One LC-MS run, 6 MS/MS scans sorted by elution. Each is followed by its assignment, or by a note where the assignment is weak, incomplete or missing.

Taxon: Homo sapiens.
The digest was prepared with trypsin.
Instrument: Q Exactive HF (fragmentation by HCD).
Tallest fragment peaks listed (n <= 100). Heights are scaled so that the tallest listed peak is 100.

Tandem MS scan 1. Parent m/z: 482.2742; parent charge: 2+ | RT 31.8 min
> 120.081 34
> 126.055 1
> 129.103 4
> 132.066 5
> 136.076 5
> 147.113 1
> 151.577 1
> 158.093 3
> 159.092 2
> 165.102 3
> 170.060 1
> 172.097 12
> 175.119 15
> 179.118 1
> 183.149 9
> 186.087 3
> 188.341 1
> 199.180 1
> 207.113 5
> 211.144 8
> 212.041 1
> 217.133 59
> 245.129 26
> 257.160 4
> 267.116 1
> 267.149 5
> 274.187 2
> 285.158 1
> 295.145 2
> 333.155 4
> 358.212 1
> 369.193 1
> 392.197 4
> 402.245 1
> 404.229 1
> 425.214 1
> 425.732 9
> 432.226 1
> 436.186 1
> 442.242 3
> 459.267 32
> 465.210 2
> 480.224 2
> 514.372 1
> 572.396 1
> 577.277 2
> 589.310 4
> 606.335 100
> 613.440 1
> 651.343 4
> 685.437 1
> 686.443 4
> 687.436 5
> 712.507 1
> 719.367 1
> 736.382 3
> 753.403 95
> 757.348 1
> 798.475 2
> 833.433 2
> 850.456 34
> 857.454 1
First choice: IPFFGQVR - 0.99
Mods: none | Molecular formula: C47H70N12O10 | Explained intensity: 86% | Protein: Alpha-2-macroglobulin (A2M, P01023) | Location: 363-370
Matched peaks: immonium F 120.081 | y1-NH3 158.093 | y1 175.119 | a2 183.149 | internal-GQ 186.087 | b2 211.144 | internal-PF-CO 217.133 | internal-PF 245.129 | y2-NH3 257.160 | internal-FF-CO 267.149 | y2 274.187 | internal-GQV 285.158 | internal-FF 295.145 | internal-FGQ 333.155 | b3 358.212 | internal-PFF 392.197 | y3 402.245 | y7++ 425.732 | internal-FGQV 432.226 | y4-NH3 442.242 | y4 459.267 | internal-FFGQ 480.224 | internal-PFFGQ 577.277 | y5-NH3 589.310 | y5 606.335 | y6-NH3 736.382 | y6 753.403 | y7-NH3 833.433 | y7 850.456

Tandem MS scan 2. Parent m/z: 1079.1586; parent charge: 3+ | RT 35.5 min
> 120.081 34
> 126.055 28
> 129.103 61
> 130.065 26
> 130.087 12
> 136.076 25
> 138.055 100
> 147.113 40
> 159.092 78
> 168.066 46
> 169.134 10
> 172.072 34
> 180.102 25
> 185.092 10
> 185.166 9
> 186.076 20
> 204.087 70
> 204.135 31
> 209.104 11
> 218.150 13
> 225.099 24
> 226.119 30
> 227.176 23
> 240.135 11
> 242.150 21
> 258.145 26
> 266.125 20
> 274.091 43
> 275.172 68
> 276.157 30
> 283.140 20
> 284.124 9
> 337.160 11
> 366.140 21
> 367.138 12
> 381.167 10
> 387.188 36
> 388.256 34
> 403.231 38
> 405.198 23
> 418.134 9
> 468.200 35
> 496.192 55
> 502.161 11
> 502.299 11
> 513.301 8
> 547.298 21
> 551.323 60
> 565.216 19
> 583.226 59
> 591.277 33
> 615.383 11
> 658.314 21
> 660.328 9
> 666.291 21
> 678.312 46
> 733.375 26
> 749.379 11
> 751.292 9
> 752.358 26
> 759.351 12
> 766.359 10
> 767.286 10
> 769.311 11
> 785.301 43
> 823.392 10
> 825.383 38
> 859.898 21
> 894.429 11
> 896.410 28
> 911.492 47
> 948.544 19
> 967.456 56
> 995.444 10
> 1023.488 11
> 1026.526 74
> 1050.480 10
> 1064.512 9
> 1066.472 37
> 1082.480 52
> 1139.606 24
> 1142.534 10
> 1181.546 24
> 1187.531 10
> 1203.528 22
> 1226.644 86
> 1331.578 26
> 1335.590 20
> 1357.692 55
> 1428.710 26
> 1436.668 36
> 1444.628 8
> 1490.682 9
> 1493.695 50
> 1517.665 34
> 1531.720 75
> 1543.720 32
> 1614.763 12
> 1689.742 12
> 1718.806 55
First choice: DGWHSW[Oxidation]PIAHQWPQGPSAVDAAFSWEEK - 0.70
Matched peaks: immonium F 120.081 | y1-H2O 129.103 | y1-NH3 130.087 | y1 147.113 | immonium W 159.092 | y2-H2O 258.145 | y2 276.157 | internal-PQG 283.140 | internal-AHQ 337.160 | internal-GWH 381.167 | y3-H2O 387.188 | y3 405.198 | a4 468.200 | b4 496.192 | internal-PIAHQ 547.298 | b5-H2O 565.216 | b5 583.226 | y4 591.277 | b11++ 666.291 | y5 678.312 | internal-PIAHQW 733.375 | b12++ 759.351 | b6-H2O 767.286 | b6 785.301 | y6 825.383 | y16++ 859.898 | y7 896.410 | y8 967.456 | b8 995.444 | b9 1066.472 | y9 1082.480 | y10 1181.546 | b10 1203.528 | b11 1331.578 | y13 1436.668 | y14 1493.695 | b12 1517.665 | y16 1718.806

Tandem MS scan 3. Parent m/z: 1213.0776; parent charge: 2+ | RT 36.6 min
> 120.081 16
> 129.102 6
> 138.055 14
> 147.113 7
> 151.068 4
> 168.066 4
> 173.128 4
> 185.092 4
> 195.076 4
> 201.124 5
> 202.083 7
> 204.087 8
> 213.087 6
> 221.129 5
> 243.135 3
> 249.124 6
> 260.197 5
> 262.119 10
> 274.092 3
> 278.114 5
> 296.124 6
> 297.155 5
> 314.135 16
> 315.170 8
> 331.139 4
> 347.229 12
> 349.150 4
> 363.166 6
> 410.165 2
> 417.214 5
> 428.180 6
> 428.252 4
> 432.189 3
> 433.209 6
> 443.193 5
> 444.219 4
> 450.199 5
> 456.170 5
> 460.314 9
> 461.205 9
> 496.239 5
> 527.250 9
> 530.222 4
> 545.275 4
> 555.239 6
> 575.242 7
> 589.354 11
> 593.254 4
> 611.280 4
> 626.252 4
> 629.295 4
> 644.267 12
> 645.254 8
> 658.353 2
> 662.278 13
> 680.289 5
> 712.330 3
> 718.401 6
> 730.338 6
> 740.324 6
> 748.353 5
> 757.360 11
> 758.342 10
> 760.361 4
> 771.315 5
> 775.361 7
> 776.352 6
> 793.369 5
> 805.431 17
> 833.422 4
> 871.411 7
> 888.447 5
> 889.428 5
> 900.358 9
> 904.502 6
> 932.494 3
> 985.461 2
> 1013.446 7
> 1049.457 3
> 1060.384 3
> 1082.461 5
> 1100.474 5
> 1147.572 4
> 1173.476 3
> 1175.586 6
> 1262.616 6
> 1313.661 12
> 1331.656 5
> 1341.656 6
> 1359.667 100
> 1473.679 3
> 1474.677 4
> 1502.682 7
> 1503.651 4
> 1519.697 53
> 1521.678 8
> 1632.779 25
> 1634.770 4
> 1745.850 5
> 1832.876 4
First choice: ETTFNSLLC[Carbamidomethyl]PS[Formyl]GGEVSEELSLK - 0.75
Matched peaks: immonium F 120.081 | y1-H2O 129.102 | y1 147.113 | internal-SL-CO 173.128 | internal-SL 201.124 | internal-NS 202.083 | b2-H2O 213.087 | internal-TF-CO 221.129 | internal-EL 243.135 | internal-TF 249.124 | y2 260.197 | internal-FN 262.119 | b3-H2O 314.135 | internal-FNS-H2O 331.139 | y3 347.229 | internal-FNS 349.150 | internal-TFN 363.166 | internal-NSLL 428.252 | internal-TFNS 450.199 | internal-PS[Formyl]GGE 456.170 | y4 460.314 | b4-H2O 461.205 | internal-PS[Formyl]GGEV 555.239 | b5-H2O 575.242 | y5 589.354 | b5 593.254 | b6-H2O 662.278 | b6 680.289 | y6 718.401 | y14++ 760.361 | b7-H2O 775.361 | b7-NH3 776.352 | b7 793.369 | y7 805.431 | b8-H2O 888.447 | b8-NH3 889.428 | y8 904.502 | b9-NH3 1049.457 | y11 1147.572 | y12 1262.616 | y13-H2O 1341.656 | y13 1359.667 | y14-NH3 1502.682 | b14-H2O 1503.651 | y14 1519.697 | b14 1521.678 | y15 1632.779 | y16 1745.850 | y17 1832.876

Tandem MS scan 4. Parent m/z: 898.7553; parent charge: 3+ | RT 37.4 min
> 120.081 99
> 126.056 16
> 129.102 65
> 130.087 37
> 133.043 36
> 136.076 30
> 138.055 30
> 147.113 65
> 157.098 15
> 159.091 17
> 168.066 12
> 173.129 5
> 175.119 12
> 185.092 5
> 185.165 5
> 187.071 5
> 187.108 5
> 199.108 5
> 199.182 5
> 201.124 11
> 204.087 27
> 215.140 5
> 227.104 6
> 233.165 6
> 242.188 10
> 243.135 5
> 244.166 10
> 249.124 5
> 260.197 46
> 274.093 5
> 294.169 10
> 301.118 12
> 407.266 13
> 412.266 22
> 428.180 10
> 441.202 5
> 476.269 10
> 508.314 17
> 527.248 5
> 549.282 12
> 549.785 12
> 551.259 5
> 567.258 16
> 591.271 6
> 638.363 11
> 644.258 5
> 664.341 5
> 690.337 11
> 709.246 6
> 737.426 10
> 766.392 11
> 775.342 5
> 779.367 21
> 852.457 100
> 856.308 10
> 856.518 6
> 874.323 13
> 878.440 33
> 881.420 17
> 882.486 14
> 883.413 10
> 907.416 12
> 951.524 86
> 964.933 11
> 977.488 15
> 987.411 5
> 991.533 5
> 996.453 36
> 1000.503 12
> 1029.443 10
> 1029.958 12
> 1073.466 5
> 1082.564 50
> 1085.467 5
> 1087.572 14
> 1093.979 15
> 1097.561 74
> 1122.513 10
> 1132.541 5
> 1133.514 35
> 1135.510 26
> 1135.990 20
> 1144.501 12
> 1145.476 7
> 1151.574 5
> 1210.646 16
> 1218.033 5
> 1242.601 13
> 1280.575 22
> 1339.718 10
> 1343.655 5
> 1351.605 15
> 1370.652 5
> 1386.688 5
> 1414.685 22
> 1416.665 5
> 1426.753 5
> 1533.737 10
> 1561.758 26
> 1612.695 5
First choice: LVRPEVDVM[Oxidation]C[Carbamidomethyl]T[Formyl]AFHDNEETFLK - 0.20; [Formyl]-LVRPEVDVM[Oxidation]C[Carbamidomethyl]TAFHDNEETFLK - 0.10
The peaks do not settle the modification site.
Matched peaks, taking the likeliest candidate: immonium F 120.081 | y1-H2O 129.102 | y1-NH3 130.087 | immonium C(cam) 133.043 | y1 147.113 | a2 185.165 | y2-H2O 242.188 | y2 260.197 | y3 407.266 | internal-PEVD 441.202 | y4 508.314 | y6 766.392 | b16++ 964.933 | b18-NH3++ 1085.467 | b18++ 1093.979 | b19-NH3++ 1135.990 | b19++ 1144.501 | b20++ 1218.033

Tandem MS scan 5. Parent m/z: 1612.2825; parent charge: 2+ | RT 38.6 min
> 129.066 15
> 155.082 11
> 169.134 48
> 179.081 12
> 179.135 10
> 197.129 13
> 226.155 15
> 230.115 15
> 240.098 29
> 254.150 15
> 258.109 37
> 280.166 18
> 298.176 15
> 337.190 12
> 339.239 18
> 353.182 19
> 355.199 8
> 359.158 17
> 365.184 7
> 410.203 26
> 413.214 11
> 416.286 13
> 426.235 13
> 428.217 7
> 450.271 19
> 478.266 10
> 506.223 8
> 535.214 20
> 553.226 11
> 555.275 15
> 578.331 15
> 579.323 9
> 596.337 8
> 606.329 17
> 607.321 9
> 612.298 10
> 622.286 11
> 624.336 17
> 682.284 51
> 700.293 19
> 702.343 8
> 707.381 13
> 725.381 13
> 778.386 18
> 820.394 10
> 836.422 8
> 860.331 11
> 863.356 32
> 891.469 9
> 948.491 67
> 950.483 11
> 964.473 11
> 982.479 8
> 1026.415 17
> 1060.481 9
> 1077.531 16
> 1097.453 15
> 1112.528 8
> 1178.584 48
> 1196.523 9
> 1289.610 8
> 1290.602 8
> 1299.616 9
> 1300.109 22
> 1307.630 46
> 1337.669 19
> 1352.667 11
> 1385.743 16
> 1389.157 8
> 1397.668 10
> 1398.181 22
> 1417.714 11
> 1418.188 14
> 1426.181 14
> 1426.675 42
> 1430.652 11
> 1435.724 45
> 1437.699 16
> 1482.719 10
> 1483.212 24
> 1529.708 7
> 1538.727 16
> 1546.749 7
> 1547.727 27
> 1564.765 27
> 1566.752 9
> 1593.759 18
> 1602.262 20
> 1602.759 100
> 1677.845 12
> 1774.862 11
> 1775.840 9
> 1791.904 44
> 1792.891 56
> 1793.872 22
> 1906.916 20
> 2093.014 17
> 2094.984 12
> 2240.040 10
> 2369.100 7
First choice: EQLGPVTQEFWDNLEKETEGLRQEMSK as its M+2 isotope - 0.99
Mods: none | Molecular formula: C139H217N37O49S | Explained intensity: 66% | Protein: Apolipoprotein A-I (APOA1, P02647) | Location: 86-112
Matched peaks: internal-GP 155.082 | internal-PV-CO 169.134 | internal-PV 197.129 | a2 230.115 | b2-H2O 240.098 | internal-GPV 254.150 | b2 258.109 | internal-PVT-H2O 280.166 | internal-PVT 298.176 | b3-H2O 353.182 | internal-GPVT 355.199 | internal-TQE 359.158 | y3 365.184 | b4-H2O 410.203 | internal-PVTQ 426.235 | b4 428.217 | internal-TQEF 506.223 | internal-PVTQE 555.275 | a6 596.337 | b6-H2O 606.329 | y5 622.286 | b6 624.336 | internal-PVTQEF 702.343 | b7 725.381 | y6 778.386 | b8-NH3 836.422 | y7 891.469 | y8 948.491 | b9-H2O 964.473 | b9 982.479 | y9 1077.531 | b10-NH3 1112.528 | y10 1178.584 | y11-H2O 1289.610 | y11-NH3 1290.602 | y21++ 1299.616 | y21++ 13C 1300.109 | y11 1307.630 | y23-NH3++ 1389.157 | y23++ 1397.668 | y23++ 13C 1398.181 | y12-H2O 1417.714 | y24++ 1426.181 | y24++ 13C 1426.675 | b12 1430.652 | y12 1435.724 | y25++ 1482.719 | y25++ 13C 1483.212 | b26-NH3++ 1529.708 | y26++ 1546.749 | y13-NH3 1547.727 | y13 1564.765 | precursor-H2O++ 1602.262 | precursor-NH3++ 1602.759 | y14 1677.845 | y15-NH3 1774.862 | y15 1791.904 | y16 1906.916 | y17 2093.014 | y18 2240.040 | y19 2369.100

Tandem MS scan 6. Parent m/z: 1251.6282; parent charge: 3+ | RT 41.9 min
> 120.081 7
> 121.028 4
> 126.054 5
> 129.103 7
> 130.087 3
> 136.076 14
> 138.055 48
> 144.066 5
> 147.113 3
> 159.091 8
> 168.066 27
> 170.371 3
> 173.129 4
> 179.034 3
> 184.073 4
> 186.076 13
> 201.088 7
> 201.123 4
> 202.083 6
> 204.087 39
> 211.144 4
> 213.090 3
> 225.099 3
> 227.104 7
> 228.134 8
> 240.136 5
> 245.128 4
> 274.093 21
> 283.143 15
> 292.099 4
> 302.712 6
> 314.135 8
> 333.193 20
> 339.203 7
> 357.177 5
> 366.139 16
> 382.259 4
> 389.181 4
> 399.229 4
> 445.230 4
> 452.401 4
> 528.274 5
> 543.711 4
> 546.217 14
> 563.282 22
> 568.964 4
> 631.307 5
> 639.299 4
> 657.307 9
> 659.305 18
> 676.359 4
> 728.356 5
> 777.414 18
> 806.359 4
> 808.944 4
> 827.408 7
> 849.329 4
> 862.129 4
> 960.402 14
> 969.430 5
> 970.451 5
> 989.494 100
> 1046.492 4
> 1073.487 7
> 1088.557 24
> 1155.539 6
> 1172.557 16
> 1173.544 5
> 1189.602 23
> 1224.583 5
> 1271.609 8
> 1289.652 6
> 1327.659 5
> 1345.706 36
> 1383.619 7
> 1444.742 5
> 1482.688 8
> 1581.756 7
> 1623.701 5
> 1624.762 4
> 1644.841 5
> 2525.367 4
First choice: YFPETW[Dioxidation]IWDLVVVNSAGVAEVGVTVPDTITEWK - 0.30
Matched peaks: immonium F 120.081 | y1-H2O 129.103 | y1-NH3 130.087 | immonium Y 136.076 | y1 147.113 | immonium W 159.091 | internal-VT-CO 173.129 | internal-NS-H2O 184.073 | internal-AE 201.088 | internal-VT 201.123 | internal-NS 202.083 | internal-PE 227.104 | internal-AGV 228.134 | internal-FP 245.128 | a2 283.143 | internal-PDT 314.135 | y2 333.193 | internal-GVAE 357.177 | internal-TITE 445.230 | internal-PETW[Dioxidation] 546.217 | y4 563.282 | internal-PDTITE 657.307 | internal-PETW[Dioxidation]I 659.305 | y5 676.359 | y6 777.414 | b7 969.430 | y8 989.494 | y9 1088.557 | y10 1189.602 | y12 1345.706 | b10 1383.619 | y13 1444.742 | b11 1482.688 | b12 1581.756 | y15 1644.841